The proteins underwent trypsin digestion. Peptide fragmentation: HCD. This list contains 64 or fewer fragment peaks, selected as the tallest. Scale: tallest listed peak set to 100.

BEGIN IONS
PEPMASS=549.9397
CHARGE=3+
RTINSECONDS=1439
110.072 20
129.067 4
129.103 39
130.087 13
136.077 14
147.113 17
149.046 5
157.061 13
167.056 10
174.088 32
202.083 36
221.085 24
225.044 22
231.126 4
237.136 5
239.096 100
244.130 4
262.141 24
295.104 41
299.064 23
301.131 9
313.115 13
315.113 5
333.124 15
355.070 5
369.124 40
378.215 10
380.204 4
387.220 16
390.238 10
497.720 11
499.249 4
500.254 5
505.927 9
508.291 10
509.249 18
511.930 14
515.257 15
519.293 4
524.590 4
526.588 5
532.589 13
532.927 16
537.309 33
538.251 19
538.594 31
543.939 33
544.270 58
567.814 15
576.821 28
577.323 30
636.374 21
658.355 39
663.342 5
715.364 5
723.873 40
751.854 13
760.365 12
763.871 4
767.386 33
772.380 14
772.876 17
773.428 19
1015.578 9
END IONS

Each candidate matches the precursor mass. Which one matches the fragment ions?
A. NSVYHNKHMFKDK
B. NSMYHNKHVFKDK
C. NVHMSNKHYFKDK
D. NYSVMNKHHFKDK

Candidate B.

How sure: 99%
Labelled peaks: 110.072: imm(H), 129.103: y1-H2O, 130.087: y1-NH3, 136.077: imm(Y), 147.113: y1, 174.088: a2, 202.083: b2, 237.136: int HV, 244.130: y2-H2O, 262.141: y2, 301.131: int YH, 315.113: b3-H2O, 333.124: b3, 378.215: y6-H2O 2+, 380.204: int HNK, 387.220: y6 2+, 390.238: y3, 497.720: b8-H2O 2+, 508.291: y8 2+, 511.930: y12 3+, 519.293: y4-H2O, 537.309: y4, 543.939: precursor-H2O 3+, 544.270: precursor-NH3 3+, 567.814: y9-H2O 2+, 576.821: y9 2+, 577.323: y9 2+ 13C, 636.374: y5, 658.355: y10 2+, 715.364: y11-NH3 2+, 723.873: y11 2+, 767.386: y12 2+, 773.428: y6, 1015.578: y8